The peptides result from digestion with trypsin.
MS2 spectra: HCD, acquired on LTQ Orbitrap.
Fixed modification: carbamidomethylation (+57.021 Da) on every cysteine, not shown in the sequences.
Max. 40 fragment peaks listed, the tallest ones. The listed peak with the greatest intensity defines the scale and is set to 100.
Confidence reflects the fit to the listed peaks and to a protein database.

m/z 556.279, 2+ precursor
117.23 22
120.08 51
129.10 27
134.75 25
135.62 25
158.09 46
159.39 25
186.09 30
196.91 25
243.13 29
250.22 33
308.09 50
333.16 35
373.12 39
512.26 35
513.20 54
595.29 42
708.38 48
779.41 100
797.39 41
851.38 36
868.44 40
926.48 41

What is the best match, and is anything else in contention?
{"NAFALYEQR": "99%"}

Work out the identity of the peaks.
{"y(6)": 779.41, "F immonium": 120.08, "y(5)": 708.38, "a(2)": 158.09, "y(4)": 595.29, "y(7)": 926.48, "b(3)": 333.16, "b(2)": 186.09}

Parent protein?
Pleckstrin homology domain-containing family H member 3 (PLEKHH3, Q7Z736), residues 444 to 452.

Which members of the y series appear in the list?
y4, y5, y6 and y7.

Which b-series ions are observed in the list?
b2 and b3.

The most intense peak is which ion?
The signal at m/z 779.41 is annotated y(6): the last 6 residues (ALYEQR), charge 1+.